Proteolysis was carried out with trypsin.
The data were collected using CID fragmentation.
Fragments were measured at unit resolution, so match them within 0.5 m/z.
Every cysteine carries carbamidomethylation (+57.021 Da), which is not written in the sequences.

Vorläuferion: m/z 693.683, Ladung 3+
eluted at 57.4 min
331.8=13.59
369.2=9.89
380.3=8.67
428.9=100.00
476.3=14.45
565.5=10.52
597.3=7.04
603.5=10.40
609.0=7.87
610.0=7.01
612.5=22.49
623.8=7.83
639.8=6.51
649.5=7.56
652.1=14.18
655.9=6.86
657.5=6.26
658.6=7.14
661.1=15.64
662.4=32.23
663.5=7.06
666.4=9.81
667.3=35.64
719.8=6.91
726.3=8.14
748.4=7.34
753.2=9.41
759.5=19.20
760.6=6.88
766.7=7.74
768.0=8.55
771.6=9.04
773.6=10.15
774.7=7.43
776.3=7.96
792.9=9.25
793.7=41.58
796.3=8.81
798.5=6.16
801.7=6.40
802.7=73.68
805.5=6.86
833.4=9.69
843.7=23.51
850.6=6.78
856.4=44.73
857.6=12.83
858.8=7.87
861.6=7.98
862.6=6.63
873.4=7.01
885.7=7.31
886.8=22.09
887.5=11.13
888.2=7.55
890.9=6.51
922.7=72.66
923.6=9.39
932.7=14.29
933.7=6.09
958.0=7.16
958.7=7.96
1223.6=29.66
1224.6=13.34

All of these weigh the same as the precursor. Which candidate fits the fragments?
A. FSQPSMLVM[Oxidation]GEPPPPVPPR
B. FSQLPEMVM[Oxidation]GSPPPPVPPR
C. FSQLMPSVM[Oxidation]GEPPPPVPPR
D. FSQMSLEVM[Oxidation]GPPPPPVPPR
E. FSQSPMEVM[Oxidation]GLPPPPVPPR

Answer: B
The b and y ions that match come to 13 for A, 16 for B, 14 for C, 12 for D and 12 for E.

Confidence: 0.98
Assignments: 331.8 -> y6++, 369.2 -> y3, 380.3 -> y7++, 428.9 -> y8++, 476.3 -> b4, 565.5 -> y5, 603.5 -> b11-H2O++, 612.5 -> b11++, 623.8 -> y12++, 652.1 -> b12-H2O++, 661.1 -> b12++, 662.4 -> y6, 663.5 -> y6 iso1, 759.5 -> y7, 760.6 -> y7 iso1, 802.7 -> y15++, 833.4 -> b7, 922.7 -> y17++, 1223.6 -> b11, 1224.6 -> b11 iso1